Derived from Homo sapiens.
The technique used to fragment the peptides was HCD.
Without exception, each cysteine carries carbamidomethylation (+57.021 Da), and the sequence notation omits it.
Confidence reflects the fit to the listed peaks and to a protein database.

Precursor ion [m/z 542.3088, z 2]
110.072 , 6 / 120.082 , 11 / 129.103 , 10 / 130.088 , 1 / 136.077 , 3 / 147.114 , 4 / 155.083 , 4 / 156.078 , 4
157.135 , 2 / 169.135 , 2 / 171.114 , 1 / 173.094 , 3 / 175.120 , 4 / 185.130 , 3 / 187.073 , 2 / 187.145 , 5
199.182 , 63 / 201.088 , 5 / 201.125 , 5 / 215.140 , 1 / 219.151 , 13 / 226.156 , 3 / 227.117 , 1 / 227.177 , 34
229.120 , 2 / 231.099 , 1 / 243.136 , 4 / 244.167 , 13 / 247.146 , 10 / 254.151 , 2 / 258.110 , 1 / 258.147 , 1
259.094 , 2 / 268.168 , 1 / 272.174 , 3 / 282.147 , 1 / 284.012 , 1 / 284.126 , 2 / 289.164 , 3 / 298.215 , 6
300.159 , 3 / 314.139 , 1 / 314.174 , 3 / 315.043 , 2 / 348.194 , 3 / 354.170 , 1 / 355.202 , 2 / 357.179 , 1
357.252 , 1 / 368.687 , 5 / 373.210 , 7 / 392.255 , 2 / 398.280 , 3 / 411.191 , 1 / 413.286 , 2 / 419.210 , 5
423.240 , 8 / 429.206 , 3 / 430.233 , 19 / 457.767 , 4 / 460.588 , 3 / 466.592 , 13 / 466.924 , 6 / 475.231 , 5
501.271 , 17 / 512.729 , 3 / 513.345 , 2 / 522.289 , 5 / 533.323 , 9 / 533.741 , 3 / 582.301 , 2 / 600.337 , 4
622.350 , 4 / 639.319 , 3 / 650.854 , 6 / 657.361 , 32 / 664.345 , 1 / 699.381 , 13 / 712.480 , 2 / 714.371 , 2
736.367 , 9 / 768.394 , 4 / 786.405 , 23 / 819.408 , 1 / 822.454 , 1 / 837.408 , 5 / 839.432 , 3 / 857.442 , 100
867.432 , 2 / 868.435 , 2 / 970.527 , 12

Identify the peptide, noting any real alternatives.
LLAEGVAGPEK (confidence 98%)

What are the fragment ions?
129.103 → y1-H2O+
130.088 → y1-NH3+
147.114 → y1+
155.083 → int GP
157.135 → int LA-CO
171.114 → int VA
173.094 → int AE-CO
185.130 → int LA
187.073 → int EG
199.182 → a2+
201.088 → int AE
227.177 → b2+
258.110 → int AEG
258.147 → y2-H2O+
284.126 → int GPE
298.215 → b3+
314.174 → int LAE
355.202 → y3-H2O+
357.179 → int AEGV
373.210 → y3+
430.233 → y4+
501.271 → y5+
600.337 → y6+
657.361 → y7+
768.394 → y8-H2O+
786.405 → y8+
839.432 → y9-H2O+
857.442 → y9+
970.527 → y10+

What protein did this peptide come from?
Pre-B-cell leukemia transcription factor 1 (PBX1, P40424), residues 112 to 122 (other genes whose proteins hold it: 1).

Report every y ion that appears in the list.
y1, y3, y4, y5, y6, y7, y8, y9 and y10.